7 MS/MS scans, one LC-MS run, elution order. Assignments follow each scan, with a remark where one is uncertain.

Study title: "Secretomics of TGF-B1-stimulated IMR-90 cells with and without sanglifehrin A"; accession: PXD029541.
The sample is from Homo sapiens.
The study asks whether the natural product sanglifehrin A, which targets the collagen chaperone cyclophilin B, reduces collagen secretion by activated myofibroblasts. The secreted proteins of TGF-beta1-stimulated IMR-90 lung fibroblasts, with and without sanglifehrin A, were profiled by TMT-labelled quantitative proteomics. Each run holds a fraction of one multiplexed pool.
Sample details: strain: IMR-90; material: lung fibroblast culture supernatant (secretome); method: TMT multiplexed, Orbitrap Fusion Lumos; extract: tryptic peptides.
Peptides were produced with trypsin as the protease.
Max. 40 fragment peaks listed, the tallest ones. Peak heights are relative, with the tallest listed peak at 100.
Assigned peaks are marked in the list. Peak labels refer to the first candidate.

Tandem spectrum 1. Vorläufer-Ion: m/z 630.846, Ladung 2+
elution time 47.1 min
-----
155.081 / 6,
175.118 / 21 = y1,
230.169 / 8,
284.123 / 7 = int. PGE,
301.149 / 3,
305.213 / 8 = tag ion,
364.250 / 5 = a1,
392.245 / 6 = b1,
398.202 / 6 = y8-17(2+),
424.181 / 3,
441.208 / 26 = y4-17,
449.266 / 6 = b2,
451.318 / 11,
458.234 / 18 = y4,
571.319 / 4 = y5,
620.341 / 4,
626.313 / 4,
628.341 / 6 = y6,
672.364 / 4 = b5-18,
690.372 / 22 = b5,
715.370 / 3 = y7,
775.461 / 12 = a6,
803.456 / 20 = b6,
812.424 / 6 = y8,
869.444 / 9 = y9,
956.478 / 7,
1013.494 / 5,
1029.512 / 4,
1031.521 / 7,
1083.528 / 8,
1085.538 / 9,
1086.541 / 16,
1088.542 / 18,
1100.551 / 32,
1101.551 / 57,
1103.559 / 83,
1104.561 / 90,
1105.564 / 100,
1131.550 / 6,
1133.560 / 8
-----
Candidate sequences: {"[+304.2071]-SGPSGLPGER": "99%"}
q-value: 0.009
Protein: Collagen alpha-2(I) chain (COL1A2, P08123)

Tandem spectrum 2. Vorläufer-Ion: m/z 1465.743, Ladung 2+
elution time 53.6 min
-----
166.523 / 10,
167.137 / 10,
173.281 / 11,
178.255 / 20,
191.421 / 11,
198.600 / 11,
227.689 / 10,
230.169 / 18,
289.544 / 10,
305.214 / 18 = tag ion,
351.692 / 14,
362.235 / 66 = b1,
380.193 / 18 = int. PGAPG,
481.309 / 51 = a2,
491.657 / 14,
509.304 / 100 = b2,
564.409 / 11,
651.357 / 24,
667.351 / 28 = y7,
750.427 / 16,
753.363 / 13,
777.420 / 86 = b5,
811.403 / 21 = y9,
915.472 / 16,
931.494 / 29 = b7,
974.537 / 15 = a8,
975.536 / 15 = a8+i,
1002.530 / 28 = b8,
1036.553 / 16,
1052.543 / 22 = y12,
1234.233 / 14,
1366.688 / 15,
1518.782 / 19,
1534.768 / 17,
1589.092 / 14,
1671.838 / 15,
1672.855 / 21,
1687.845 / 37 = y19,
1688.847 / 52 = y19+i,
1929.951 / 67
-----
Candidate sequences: {"[+304.2071]-GFPGNPGAPGSPGPAGQQGAIGSP[+15.9949]GPAGPR": "30%"}

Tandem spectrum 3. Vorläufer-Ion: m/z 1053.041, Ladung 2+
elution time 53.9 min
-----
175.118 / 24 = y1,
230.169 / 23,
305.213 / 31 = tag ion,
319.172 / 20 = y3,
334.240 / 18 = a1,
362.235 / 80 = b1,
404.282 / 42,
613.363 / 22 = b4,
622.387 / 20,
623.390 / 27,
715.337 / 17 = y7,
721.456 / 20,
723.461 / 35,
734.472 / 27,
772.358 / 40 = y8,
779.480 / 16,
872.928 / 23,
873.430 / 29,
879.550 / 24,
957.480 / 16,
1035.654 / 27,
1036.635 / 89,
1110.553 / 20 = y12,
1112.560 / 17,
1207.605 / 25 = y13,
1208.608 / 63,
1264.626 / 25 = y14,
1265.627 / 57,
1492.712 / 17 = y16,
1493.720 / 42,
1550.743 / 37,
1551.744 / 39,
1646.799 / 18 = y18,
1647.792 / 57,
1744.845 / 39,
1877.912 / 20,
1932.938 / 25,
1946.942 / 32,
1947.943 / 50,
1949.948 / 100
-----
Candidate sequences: {"[+304.2071]-GPPGPMGPPGLAGPP[+15.9949]GESGR": "70%"}

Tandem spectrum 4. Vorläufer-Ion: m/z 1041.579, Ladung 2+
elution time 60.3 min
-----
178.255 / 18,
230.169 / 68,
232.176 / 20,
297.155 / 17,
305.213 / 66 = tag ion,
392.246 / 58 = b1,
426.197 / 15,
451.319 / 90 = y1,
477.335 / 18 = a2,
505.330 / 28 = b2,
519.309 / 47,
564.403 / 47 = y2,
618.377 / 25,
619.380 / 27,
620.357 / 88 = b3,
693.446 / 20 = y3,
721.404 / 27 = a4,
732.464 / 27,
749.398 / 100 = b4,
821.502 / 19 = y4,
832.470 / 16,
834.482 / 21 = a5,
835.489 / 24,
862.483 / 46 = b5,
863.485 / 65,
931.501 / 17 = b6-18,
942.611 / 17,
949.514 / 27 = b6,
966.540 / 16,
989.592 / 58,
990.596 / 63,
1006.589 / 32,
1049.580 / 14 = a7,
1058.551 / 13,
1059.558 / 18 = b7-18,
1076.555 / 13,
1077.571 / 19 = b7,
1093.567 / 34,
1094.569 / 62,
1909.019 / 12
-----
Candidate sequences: {"[+304.2071]-SLDEISQP[+15.9949]AQELK[+304.2071]": "45%"}

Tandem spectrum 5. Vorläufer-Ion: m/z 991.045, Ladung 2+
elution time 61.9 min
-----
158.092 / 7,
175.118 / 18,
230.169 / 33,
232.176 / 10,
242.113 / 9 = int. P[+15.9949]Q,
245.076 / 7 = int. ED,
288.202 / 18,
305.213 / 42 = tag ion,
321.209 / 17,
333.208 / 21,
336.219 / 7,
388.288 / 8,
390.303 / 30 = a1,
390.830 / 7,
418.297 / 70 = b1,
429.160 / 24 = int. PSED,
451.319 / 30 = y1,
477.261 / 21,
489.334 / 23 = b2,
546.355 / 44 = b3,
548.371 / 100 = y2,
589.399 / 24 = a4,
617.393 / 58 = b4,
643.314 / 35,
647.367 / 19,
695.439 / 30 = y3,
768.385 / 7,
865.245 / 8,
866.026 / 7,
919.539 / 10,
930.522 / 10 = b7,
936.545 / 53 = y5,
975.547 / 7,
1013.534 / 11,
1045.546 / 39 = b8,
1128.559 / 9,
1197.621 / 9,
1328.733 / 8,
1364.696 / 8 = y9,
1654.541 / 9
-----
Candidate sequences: {"[+304.2071]-LAGAPSEDP[+15.9949]QFPK[+304.2071]": "75%"}

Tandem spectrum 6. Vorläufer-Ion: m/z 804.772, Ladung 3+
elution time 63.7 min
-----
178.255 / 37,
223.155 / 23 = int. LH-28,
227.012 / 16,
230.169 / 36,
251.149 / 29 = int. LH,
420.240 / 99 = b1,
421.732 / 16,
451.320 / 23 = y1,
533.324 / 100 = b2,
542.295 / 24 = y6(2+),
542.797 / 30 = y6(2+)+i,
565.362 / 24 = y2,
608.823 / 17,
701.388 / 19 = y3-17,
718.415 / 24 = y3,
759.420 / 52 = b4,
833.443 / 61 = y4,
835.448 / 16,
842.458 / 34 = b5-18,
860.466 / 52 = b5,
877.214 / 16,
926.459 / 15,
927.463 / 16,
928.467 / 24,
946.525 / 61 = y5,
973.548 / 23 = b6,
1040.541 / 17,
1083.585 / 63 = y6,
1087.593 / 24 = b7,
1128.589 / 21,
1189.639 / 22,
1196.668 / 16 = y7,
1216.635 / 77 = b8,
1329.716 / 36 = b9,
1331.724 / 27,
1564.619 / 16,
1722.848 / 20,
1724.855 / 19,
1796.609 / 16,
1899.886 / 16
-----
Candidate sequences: {"[+304.2071]-DLPETLNELHLDH[+15.9949]NK[+304.2071]": "90%"}
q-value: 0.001
Protein: Biglycan (BGN, P21810)

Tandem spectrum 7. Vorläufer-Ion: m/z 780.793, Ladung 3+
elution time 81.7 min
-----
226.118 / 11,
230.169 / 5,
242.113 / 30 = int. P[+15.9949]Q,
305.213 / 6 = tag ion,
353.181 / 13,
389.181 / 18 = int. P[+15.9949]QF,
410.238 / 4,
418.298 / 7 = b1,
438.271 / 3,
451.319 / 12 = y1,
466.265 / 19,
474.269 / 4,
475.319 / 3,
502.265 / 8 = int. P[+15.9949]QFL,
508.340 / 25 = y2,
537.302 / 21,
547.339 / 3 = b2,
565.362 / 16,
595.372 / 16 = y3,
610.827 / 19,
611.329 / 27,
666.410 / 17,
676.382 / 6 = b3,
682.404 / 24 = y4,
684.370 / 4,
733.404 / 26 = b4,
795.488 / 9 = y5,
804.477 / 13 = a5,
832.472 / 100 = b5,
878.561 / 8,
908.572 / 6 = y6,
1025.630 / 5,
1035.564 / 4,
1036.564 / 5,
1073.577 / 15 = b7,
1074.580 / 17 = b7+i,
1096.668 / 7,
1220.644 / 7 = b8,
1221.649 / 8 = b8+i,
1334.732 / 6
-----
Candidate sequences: {"[+304.2071]-IEEGVP[+15.9949]QFLVLISSGK[+304.2071]": "75%"}